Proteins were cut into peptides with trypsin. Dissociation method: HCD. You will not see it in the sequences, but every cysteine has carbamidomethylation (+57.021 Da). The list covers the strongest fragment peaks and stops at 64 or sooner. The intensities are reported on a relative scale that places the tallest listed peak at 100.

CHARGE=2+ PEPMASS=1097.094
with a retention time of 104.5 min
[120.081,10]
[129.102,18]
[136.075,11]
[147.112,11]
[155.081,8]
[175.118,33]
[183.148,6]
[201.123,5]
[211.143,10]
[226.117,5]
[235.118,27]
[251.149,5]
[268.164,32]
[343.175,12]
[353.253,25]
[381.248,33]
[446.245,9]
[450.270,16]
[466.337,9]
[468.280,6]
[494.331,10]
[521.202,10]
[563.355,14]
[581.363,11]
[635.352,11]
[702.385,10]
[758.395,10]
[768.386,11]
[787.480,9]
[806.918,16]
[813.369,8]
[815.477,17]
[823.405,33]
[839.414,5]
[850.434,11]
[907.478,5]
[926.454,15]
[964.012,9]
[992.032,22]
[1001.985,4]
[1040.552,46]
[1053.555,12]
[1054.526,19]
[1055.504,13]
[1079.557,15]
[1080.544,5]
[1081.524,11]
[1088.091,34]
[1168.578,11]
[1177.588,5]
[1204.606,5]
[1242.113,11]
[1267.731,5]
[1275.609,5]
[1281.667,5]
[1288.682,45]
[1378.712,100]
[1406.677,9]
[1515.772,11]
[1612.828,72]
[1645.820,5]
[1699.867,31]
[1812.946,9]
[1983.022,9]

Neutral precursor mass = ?
(m/z − 1.00728) × 2 = 2192.173 Da.

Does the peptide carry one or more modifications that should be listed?
Yes. On the peptide: deamidation on Q12.

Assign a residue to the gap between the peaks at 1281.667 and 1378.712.
Gap of 97.045 observed, consistent with residue mass 97.053 for proline (P).

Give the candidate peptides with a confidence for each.
IPGLLSPHPLLQ[Deamidated]LSYTATDR
Conf.: near certain

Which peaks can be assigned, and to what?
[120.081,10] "?"
[129.102,18] "?"
[136.075,11] "Imm-Y"
[147.112,11] "?"
[155.081,8] "internal-PG"
[175.118,33] "y1"
[183.148,6] "a2"
[201.123,5] "internal-LS"
[211.143,10] "b2"
[226.117,5] "?"
[235.118,27] "internal-PH"
[251.149,5] "?"
[268.164,32] "b3"
[343.175,12] "?"
[353.253,25] "a4"
[381.248,33] "b4"
[446.245,9] "?"
[450.270,16] "?"
[466.337,9] "a5"
[468.280,6] "internal-PGLLS"
[494.331,10] "b5"
[521.202,10] "?"
[563.355,14] "b6-H2O"
[581.363,11] "b6"
[635.352,11] "?"
[702.385,10] "?"
[758.395,10] "y13(2+)"
[768.386,11] "?"
[787.480,9] "a8"
[806.918,16] "y14(2+)"
[813.369,8] "y7"
[815.477,17] "b8"
[823.405,33] "?"
[839.414,5] "?"
[850.434,11] "y15(2+)"
[907.478,5] "?"
[926.454,15] "y8"
[964.012,9] "?"
[992.032,22] "y18(2+)"
[1001.985,4] "?"
[1040.552,46] "y19(2+)"
[1053.555,12] "?"
[1054.526,19] "?"
[1055.504,13] "y9"
[1079.557,15] "?"
[1080.544,5] "?"
[1081.524,11] "?"
[1088.091,34] "precursor-H2O(2+)"
[1168.578,11] "y10"
[1177.588,5] "?"
[1204.606,5] "?"
[1242.113,11] "?"
[1267.731,5] "b12"
[1275.609,5] "?"
[1281.667,5] "y11"
[1288.682,45] "?"
[1378.712,100] "y12"
[1406.677,9] "?"
[1515.772,11] "y13"
[1612.828,72] "y14"
[1645.820,5] "?"
[1699.867,31] "y15"
[1812.946,9] "y16"
[1983.022,9] "y18"

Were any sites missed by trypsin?
None present.

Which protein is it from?
Fatty acid synthase (FASN, P49327), residues 1256 to 1275.

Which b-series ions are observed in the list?
b2, b3, b4, b5, b6, b8 and b12.

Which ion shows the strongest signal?
The ion observed at m/z 1378.712 is y12. It represents the last 12 residues (PLLQLSYTATDR), charge 1+.